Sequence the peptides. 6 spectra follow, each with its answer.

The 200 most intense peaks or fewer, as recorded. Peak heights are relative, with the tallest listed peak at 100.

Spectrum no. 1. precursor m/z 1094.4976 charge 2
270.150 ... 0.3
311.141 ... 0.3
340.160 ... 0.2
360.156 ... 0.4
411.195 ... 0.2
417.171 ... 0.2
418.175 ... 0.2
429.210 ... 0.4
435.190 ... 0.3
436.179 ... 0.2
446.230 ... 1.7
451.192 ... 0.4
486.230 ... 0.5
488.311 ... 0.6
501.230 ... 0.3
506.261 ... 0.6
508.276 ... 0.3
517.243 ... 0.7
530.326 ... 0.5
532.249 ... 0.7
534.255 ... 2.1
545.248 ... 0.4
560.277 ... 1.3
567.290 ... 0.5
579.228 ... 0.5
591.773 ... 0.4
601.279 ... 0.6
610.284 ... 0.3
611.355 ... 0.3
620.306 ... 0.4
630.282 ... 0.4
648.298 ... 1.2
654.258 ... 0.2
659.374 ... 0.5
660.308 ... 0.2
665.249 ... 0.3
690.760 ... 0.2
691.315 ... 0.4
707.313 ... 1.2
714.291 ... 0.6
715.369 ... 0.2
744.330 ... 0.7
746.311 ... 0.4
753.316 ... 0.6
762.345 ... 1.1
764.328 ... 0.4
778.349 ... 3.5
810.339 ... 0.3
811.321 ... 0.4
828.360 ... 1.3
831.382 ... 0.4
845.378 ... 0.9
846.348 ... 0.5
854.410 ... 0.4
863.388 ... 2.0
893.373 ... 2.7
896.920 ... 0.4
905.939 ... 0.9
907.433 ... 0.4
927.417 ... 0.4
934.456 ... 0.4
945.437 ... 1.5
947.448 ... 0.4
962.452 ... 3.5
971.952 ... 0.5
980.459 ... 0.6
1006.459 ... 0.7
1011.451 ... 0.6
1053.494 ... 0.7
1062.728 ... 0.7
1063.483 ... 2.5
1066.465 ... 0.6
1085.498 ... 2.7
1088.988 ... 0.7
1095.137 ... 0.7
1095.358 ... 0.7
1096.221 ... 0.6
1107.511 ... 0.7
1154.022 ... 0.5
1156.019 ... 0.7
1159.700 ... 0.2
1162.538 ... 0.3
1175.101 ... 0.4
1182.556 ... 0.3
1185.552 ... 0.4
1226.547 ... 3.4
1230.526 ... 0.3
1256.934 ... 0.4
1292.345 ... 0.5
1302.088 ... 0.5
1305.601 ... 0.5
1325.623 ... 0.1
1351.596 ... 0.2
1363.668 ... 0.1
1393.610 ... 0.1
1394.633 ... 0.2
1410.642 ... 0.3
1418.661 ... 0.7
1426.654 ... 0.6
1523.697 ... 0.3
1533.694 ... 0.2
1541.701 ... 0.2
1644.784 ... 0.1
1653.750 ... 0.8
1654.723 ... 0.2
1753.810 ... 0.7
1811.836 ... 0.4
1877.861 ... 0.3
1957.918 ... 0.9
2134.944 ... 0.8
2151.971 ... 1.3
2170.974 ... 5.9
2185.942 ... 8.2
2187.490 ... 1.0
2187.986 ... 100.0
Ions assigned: b3-H2O at 360.156 | b4-H2O at 417.171 | y4-NH3 at 429.210 | b4 at 435.190 | y4 at 446.230 | a5 at 506.261 | y10^2+ at 532.249 | b5 at 534.255 | y5 at 560.277 | a6 at 620.306 | b6-H2O at 630.282 | b6 at 648.298 | y6 at 707.313 | b7-H2O at 744.330 | b7 at 762.345 | y7 at 778.349 | b8-H2O at 845.378 | b8 at 863.388 | y8 at 893.373 | y17-H2O^2+ at 896.920 | a9 at 934.456 | b9-NH3 at 945.437 | b9 at 962.452 | y9 at 1006.459 | y10 at 1063.483 | parent-H2O^2+ at 1085.498 | b10-H2O at 1107.511 | y11 at 1226.547 | y12 at 1325.623 | b13-NH3 at 1393.610 | b13 at 1410.642 | y13 at 1426.654 | y16 at 1753.810 | y18 at 1957.918 | parent at 2187.986
Putative peptide: ETFGVNNTVYGIDAM[+15.9949]NPSSR
Probability correct: 99%
Molecular formula: C92H142N26O34S | Share of listed intensity explained: 74% | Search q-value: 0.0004 | Residues the ladder does not order: E1-T2, F3-G4, P17-R20

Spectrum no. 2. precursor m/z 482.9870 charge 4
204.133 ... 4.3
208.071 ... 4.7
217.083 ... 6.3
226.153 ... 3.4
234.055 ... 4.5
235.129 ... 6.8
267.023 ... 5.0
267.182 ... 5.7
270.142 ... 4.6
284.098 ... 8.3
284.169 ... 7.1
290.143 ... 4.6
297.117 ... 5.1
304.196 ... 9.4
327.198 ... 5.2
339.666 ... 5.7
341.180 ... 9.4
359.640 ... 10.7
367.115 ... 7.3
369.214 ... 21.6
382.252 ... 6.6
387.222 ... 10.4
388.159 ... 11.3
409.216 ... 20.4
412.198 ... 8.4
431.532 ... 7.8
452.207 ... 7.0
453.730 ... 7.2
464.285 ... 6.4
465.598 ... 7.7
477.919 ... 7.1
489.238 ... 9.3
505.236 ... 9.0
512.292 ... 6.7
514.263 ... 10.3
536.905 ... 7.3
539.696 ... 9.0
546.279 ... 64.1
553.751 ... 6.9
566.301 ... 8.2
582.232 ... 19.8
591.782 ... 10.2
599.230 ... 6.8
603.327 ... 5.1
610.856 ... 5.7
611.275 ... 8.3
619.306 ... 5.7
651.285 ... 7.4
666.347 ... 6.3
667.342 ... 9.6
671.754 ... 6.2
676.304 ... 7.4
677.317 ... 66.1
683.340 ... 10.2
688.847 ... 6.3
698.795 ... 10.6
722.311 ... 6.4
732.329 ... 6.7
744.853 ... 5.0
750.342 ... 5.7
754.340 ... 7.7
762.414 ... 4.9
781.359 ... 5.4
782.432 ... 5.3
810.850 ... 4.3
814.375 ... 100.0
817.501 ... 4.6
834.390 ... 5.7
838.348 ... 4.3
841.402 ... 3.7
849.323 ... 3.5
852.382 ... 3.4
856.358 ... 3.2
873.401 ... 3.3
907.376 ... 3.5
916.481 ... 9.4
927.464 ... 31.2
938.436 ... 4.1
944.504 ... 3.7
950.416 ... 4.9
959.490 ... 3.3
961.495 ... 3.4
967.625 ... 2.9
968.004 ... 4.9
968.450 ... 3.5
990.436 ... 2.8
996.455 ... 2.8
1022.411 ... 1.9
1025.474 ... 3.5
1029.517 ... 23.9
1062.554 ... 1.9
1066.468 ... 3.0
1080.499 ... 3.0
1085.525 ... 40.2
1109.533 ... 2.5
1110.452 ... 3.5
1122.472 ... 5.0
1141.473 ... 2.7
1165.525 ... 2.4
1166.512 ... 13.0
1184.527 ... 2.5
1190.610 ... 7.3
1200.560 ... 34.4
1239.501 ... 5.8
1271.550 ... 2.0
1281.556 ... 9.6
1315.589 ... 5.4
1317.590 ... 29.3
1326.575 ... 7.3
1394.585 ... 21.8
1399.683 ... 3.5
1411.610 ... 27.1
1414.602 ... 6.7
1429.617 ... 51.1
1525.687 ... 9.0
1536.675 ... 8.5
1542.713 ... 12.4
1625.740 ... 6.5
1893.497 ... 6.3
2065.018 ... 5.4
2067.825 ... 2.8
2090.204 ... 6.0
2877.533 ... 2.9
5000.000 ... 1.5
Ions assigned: b4-H2O at 369.214 | b4 at 387.222 | y3 at 409.216 | y4 at 546.279 | y10-H2O^2+ at 591.782 | y5 at 677.317 | b13-H2O^2+ at 683.340 | y6 at 814.375 | b15^2+ at 834.390 | y7 at 927.464 | y9 at 1085.525 | y10 at 1200.560 | y11 at 1315.589 | y12-H2O at 1411.610 | y12 at 1429.617 | y13-NH3 at 1525.687 | y13 at 1542.713 | y14-H2O at 1625.740
Putative peptide: VSVTINDDGTLHMHFSR
Probability correct: 99%
Molecular formula: C82H129N25O27S | Share of listed intensity explained: 44% | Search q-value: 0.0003 | Residues the ladder does not order: V1-T4, G9-T10, S16-R17

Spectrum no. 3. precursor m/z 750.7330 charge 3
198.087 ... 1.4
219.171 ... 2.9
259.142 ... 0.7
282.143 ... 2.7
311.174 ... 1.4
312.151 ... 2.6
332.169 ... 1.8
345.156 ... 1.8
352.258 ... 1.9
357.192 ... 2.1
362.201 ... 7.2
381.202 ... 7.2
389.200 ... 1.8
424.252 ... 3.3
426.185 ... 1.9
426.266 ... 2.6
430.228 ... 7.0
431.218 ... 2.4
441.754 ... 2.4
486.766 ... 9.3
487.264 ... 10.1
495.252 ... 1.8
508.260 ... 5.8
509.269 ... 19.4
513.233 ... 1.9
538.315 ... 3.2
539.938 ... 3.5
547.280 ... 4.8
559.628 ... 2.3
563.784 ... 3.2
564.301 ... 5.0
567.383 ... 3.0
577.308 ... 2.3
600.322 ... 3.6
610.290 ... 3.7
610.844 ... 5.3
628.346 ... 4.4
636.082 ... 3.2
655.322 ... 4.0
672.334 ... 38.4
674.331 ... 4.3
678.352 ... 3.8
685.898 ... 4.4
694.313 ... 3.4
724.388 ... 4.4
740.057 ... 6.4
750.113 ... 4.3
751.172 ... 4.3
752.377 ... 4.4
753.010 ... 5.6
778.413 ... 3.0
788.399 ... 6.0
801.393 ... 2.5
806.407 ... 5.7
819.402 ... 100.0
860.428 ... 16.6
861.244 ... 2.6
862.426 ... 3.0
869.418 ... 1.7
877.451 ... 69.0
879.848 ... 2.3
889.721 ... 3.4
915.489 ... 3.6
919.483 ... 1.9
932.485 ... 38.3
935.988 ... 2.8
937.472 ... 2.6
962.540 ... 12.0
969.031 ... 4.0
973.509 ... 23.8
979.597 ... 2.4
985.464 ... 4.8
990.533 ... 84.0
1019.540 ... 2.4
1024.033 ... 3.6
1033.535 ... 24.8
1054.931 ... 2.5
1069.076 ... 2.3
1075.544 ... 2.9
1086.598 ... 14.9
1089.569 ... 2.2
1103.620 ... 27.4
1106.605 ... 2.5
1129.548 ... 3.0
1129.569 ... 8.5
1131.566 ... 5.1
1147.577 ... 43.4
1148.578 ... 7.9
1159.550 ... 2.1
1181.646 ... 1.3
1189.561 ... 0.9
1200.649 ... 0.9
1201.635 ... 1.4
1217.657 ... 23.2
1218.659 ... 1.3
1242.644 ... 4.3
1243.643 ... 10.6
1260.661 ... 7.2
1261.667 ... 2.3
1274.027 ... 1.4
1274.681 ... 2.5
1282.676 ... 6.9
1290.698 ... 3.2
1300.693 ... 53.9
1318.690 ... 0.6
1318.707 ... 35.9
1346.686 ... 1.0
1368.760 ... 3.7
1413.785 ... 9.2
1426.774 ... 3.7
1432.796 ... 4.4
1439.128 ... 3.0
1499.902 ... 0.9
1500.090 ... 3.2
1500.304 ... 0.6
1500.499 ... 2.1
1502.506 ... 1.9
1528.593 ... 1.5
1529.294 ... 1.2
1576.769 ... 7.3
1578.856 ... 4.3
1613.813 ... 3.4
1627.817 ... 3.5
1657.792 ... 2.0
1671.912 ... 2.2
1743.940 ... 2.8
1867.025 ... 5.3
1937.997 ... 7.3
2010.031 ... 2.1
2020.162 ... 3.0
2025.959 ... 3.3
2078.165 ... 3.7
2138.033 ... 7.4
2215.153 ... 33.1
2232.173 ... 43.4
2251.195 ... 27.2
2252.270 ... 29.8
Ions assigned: b3-NH3 at 282.143 | y3 at 362.201 | b9-H2O^2+ at 430.228 | b10-H2O^2+ at 486.766 | b10-NH3^2+ at 487.264 | y8-H2O^2+ at 508.260 | y4 at 509.269 | b12-H2O^2+ at 600.322 | b6 at 610.290 | y5 at 672.334 | a8 at 778.413 | b8-H2O at 788.399 | y6-H2O at 801.393 | b8 at 806.407 | y6 at 819.402 | b9-NH3 at 860.428 | b9 at 877.451 | y7 at 932.485 | b17-H2O^2+ at 935.988 | a10 at 962.540 | b10-NH3 at 973.509 | b10 at 990.533 | y8 at 1033.535 | b11-NH3 at 1086.598 | b11 at 1103.620 | y9-H2O at 1129.569 | y9 at 1147.577 | y9 M+1 at 1148.578 | b12 at 1217.657 | b12 M+1 at 1218.659 | y10-H2O at 1242.644 | y10-NH3 at 1243.643 | y10 at 1260.661 | y10 M+1 at 1261.667 | b13-H2O at 1300.693 | b13 at 1318.707 | b14-H2O at 1413.785 | y12-H2O at 1426.774 | b15 at 1578.856
Putative peptide: QLGSHSPVALLNTLFYFNTK
Probability correct: 99%
Molecular formula: C105H160N26O29 | Share of listed intensity explained: 64% | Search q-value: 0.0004 | Residues the ladder does not order: Q1-S6, P7-V8, N18-K20

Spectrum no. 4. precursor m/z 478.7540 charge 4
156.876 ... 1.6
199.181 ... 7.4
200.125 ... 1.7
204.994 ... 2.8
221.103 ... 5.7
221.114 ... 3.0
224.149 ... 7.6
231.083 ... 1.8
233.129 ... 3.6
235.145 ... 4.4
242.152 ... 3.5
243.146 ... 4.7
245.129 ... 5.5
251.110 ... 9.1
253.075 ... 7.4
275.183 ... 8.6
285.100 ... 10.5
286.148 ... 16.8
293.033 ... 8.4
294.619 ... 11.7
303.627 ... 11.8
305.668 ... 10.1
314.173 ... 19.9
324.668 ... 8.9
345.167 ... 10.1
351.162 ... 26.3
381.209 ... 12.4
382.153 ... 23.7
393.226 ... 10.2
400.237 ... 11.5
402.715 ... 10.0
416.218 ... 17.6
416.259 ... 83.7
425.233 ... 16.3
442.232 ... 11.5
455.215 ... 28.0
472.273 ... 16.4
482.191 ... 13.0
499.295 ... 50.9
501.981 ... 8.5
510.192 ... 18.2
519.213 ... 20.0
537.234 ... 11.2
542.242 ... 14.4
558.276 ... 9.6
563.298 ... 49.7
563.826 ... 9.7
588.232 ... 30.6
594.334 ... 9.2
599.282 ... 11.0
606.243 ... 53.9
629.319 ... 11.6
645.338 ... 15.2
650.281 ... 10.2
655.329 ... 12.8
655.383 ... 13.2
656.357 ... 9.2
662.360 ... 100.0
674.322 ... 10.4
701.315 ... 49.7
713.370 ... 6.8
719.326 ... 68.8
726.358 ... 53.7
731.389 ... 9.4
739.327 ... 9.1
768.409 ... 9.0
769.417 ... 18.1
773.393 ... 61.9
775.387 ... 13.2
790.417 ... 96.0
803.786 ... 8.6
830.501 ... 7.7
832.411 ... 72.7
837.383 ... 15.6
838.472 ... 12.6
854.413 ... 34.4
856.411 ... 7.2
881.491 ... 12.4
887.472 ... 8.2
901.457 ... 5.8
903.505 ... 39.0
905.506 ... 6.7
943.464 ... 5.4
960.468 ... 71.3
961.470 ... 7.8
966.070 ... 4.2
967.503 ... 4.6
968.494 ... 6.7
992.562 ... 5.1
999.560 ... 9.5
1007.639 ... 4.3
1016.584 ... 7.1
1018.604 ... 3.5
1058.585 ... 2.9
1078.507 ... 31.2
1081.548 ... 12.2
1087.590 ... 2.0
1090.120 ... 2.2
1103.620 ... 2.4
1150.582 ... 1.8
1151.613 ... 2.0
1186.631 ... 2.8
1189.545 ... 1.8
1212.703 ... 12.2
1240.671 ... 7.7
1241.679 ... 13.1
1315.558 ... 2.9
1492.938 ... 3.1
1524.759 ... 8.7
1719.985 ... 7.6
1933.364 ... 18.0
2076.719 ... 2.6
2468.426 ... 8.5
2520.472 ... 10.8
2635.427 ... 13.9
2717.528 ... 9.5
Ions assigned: a2 at 199.181 | y3-NH3^2+ at 200.125 | y2-NH3 at 286.148 | y3 at 416.259 | y4-CH4SO at 499.295 | y4 at 563.298 | y5-CH4SO at 662.360 | y5 at 726.358 | b7-CH4SO at 768.409 | y6-CH4SO at 790.417 | b7 at 832.411 | y6-NH3 at 837.383 | y6 at 854.413 | y7-CH4SO at 903.505 | y7 at 967.503 | y8-CH4SO at 1016.584 | b9 at 1058.585 | y9-CH4SO at 1103.620 | y9-NH3 at 1150.582 | b10 at 1186.631 | y10-CH4SO at 1240.671
Putative peptide: LIPHM[+15.9949]HSIIQYM[+15.9949]LQR
Probability correct: 90%
Molecular formula: C85H138N24O22S2 | Share of listed intensity explained: 35% | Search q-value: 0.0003 | Residues the ladder does not order: L1-S7, L13-R15

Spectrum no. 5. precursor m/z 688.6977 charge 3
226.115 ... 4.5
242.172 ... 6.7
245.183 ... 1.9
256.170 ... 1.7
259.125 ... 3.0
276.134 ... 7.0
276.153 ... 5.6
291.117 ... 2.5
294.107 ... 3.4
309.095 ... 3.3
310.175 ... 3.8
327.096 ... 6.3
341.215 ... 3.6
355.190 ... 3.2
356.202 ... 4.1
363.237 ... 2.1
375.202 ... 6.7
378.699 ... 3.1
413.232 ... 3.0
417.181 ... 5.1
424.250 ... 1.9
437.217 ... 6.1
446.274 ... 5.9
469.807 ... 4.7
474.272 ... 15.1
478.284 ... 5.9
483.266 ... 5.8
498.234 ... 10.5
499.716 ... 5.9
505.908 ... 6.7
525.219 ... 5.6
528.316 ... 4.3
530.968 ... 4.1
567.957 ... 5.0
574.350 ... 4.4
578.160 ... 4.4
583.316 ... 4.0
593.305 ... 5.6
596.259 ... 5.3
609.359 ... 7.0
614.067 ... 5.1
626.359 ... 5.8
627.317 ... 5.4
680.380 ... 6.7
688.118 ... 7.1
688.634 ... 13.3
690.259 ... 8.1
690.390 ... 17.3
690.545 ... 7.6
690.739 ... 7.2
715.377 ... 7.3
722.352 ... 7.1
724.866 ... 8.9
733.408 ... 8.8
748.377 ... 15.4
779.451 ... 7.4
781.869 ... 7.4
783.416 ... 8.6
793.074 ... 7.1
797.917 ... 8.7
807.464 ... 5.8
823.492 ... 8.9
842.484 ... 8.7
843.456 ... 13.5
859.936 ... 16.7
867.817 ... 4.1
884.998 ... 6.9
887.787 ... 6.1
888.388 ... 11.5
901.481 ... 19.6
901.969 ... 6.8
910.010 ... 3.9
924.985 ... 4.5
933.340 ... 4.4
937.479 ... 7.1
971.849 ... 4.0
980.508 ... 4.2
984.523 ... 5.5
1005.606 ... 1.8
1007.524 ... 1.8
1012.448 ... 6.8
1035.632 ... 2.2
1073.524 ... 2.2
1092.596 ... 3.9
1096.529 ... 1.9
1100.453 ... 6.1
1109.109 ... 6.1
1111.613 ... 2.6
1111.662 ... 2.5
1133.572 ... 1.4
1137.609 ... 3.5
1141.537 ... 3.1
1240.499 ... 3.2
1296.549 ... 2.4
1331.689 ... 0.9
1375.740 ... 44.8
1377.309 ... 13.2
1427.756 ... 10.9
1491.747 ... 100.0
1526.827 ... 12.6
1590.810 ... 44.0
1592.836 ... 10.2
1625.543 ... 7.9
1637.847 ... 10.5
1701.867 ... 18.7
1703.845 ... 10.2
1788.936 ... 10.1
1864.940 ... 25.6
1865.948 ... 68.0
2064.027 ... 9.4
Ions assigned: int. VFQ at 375.202 | y7-H2O^2+ at 413.232 | a4 at 446.274 | b4 at 474.272 | int. VPDW at 498.234 | y5 at 593.305 | y7-CH4SO at 779.451 | y7 at 843.456 | y14^2+ at 859.936 | y8 at 980.508 | y12-CH4SO at 1427.756 | y12 at 1491.747 | y13-CH4SO at 1526.827 | y13 at 1590.810 | y14-NH3 at 1701.867 | b15 at 1788.936 | y15 at 1865.948
Putative peptide: VVFQVPDWLHHLLM[+15.9949]GTR
Probability correct: 99%
Molecular formula: C96H146N26O23S | Share of listed intensity explained: 37% | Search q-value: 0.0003 | Residues the ladder does not order: P6-L9, H11-L12, L13-G15, T16-R17

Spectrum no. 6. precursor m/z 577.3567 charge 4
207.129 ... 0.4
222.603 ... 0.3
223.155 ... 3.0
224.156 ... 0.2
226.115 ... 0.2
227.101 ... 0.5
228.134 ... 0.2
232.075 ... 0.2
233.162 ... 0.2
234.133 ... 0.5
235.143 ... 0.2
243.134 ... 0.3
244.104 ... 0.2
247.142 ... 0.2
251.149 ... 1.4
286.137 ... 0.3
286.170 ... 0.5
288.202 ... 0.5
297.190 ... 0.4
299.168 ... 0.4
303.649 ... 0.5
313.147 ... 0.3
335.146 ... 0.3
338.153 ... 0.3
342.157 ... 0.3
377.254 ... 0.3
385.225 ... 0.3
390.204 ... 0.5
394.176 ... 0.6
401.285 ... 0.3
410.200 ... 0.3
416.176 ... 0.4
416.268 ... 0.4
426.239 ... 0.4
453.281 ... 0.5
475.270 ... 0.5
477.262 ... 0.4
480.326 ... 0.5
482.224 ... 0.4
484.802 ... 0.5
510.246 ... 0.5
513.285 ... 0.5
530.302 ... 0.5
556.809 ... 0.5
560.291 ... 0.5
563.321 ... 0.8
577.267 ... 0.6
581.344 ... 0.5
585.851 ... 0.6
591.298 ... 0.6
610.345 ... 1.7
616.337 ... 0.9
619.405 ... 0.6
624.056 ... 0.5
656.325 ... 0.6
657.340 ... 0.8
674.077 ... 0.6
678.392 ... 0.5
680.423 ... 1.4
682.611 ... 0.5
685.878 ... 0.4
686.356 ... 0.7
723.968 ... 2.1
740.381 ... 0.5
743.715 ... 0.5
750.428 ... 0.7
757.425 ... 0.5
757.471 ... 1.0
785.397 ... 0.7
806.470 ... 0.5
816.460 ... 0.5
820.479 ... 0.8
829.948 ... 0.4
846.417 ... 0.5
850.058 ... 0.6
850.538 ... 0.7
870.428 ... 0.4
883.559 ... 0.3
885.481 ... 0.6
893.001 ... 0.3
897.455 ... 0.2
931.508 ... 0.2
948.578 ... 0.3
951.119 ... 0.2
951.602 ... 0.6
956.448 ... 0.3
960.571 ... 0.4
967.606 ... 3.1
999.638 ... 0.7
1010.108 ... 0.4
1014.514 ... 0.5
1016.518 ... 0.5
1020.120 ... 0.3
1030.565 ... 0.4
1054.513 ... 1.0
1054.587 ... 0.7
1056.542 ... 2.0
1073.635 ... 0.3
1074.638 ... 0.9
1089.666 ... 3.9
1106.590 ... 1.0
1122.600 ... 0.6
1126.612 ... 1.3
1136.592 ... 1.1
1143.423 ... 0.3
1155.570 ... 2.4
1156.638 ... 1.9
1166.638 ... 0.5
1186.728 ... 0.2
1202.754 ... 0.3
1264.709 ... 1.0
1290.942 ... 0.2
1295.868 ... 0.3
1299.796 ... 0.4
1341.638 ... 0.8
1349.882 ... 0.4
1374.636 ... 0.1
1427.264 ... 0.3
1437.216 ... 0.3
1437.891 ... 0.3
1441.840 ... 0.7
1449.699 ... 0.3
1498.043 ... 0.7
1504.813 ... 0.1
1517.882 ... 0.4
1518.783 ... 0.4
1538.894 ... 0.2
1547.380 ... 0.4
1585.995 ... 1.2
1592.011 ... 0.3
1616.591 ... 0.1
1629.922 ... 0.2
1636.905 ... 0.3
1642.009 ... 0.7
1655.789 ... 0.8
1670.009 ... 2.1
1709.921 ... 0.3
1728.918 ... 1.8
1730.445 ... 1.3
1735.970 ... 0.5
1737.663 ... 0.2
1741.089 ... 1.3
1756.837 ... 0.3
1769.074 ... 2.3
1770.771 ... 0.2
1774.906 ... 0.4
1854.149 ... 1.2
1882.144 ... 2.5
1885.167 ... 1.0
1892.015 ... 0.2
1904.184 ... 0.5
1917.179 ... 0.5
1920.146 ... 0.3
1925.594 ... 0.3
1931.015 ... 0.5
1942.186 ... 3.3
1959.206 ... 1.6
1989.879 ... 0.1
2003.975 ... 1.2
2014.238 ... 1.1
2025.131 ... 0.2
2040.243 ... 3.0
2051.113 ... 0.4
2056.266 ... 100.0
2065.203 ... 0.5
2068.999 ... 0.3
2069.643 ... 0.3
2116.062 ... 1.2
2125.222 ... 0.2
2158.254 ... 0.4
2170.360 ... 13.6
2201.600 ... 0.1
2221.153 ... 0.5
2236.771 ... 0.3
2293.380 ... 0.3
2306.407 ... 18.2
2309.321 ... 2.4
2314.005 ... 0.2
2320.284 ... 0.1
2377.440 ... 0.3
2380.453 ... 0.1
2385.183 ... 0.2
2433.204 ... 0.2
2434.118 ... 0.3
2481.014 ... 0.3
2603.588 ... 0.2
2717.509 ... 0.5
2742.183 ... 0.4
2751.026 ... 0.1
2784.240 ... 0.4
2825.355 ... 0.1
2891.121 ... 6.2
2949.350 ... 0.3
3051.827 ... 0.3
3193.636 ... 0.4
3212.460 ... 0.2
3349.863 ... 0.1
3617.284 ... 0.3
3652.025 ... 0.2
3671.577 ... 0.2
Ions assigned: a2 at 223.155 | a2 M+1 at 224.156 | b2 at 251.149 | y2 at 288.202 | int. LRPI at 480.326 | int. PLAWL at 581.344 | b5 at 591.298 | int. PGWLR at 610.345 | y12^2+ at 723.968 | y6 at 757.471 | y15^2+ at 951.602 | b16^2+ at 960.571 | y8 at 967.606 | b17^2+ at 1010.108 | y17-NH3^2+ at 1020.120 | y11 at 1349.882 | y13-NH3 at 1585.995 | y15-NH3 at 1885.167 | b16 at 1920.146 | y16-NH3 at 1942.186 | y16 at 1959.206 | y17 at 2056.266 | parent at 2306.407
Putative peptide: HLPGWLRPILRPLAWLVLR
Probability correct: 90%
Molecular formula: C113H180N32O20 | Share of listed intensity explained: 55% | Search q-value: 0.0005 | Residues the ladder does not order: H1-L2, L6-R7, I9-R11, P12-L13, A14-L16, L18-R19

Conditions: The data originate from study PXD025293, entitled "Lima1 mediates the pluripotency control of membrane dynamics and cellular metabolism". Organism: Mus musculus. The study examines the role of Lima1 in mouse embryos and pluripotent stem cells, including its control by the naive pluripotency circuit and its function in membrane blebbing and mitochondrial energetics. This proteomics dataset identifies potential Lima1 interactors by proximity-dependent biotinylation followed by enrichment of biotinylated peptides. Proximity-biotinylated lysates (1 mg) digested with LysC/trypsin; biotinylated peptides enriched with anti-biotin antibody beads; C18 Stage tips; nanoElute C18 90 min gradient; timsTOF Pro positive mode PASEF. Protease: trypsin. Instrument of acquisition: timsTOF Pro. The software merged each recognised isotope cluster into one peak at charge 1.